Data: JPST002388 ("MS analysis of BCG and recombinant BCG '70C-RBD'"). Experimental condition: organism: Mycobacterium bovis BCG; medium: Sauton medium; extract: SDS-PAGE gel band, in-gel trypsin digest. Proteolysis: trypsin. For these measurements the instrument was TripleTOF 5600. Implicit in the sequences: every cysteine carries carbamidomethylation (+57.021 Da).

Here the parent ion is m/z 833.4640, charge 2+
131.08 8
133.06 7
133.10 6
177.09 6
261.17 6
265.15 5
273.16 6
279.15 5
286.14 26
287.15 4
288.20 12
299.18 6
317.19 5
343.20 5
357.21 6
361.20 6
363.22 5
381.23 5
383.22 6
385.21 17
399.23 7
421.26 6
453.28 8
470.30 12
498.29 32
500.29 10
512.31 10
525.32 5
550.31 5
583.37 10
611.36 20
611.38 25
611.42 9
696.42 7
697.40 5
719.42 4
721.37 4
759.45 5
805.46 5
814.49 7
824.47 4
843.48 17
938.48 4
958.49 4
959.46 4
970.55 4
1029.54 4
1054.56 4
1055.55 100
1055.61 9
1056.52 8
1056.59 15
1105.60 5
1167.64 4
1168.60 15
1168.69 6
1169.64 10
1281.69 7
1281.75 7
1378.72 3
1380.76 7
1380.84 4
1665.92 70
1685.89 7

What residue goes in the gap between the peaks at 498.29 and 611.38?
For a gap of 113.09, the match is leucine or isoleucine (L/I), with residue mass 113.08.

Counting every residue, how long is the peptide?
Length: 15 residues.

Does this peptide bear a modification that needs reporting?
No, none.

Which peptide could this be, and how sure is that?
DAVVLLPDFPVPDLR (0.99)

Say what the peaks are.
y2 +LR at 288.20 | y4 +PD at 500.29 | y6 +PV at 696.42 | y7 +F at 843.48 | y8 +D at 958.49 | y9 +P at 1055.55 | y12 +VLL at 1380.76 | b3 +DAV at 286.14 | b4 +V at 385.21 | b5 +L at 498.29 | b6 +L at 611.38 | b13 at 1378.72 | b8-H2O at 805.46 | a4 at 357.21 | parent-H2O++ at 824.47 | parent at 1665.92